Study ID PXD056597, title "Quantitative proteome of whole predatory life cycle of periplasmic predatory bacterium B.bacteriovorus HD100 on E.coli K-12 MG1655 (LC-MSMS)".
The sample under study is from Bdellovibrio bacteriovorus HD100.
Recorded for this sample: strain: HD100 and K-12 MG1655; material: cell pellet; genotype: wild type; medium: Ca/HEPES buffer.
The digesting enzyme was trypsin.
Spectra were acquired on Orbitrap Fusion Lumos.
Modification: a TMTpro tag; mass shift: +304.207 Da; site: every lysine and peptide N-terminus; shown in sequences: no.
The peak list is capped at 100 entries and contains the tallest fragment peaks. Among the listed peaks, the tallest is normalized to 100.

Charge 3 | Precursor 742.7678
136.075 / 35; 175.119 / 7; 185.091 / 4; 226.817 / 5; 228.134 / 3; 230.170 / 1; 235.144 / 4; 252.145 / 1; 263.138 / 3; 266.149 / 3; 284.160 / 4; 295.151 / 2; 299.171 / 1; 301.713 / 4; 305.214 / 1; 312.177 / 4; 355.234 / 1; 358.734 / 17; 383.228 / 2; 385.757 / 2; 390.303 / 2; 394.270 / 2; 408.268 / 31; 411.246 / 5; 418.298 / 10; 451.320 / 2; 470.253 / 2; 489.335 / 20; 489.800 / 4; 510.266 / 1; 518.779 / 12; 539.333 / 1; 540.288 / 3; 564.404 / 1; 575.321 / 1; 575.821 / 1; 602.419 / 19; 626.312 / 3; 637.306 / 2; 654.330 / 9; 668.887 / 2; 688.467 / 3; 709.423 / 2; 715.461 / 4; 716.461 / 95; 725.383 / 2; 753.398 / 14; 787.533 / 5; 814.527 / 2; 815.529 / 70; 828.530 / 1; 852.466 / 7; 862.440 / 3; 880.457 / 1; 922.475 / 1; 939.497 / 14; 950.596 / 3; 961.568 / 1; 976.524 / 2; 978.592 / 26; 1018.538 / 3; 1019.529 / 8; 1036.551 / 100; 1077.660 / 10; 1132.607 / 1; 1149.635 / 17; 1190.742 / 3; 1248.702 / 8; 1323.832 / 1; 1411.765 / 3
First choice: LALNVYVLPSVVNEVHR (prob. 99%)
Modifications: only the fixed ones
Formula: C96[13C]7H169N25[15N]2O27
Bond coverage: 16 of 16
From protein: S1 motif domain-containing protein (Bd0954, Q6MPA5)
Position in protein: 281-297
Measured neutral mass: 2225.282 Da
Ions assigned:
* 1036.551 = y(9)
* 716.461 = b(4)
* 815.529 = b(5)
* 136.075 = Y immonium
* 978.592 = b(6)
* 489.335 = b(2)
* 602.419 = b(3)
* 1149.635 = y(10)
* 939.497 = y(8)
* 753.398 = y(6)
* 518.779 = y(9)++
* 1077.660 = b(7)
* 418.298 = b(1)
* 654.330 = y(5)
* 1019.529 = y(9)-NH3
* 1248.702 = y(11)
* 175.119 = y(1)
* 852.466 = y(7)
* 411.246 = y(3)
* 787.533 = a(5)
* 235.144 = int(VY-CO)
* 284.160 = int(PSV)
* 312.177 = y(2)
* 185.091 = int(PS)
* 228.134 = int(LN)
* 263.138 = int(VY)
* 1018.538 = y(9)-H2O
* 1411.765 = y(12)
* 266.149 = int(PSV-H2O)
* 950.596 = a(6)
* 540.288 = y(4)
* 626.312 = int(PSVVNE)
* 1190.742 = b(8)
* 688.467 = a(4)
* 637.306 = y(5)-NH3
* 295.151 = y(2)-NH3
* 383.228 = int(PSVV)
* 470.253 = y(8)++
* 390.303 = a(1)
* 961.568 = b(6)-NH3
* 1132.607 = y(10)-NH3
* 575.821 = y(10)++ M+1
* 305.214 = intact tag
* 575.321 = y(10)++
* 510.266 = y(9)-NH3++
* 299.171 = int(ALN)
* 922.475 = y(8)-NH3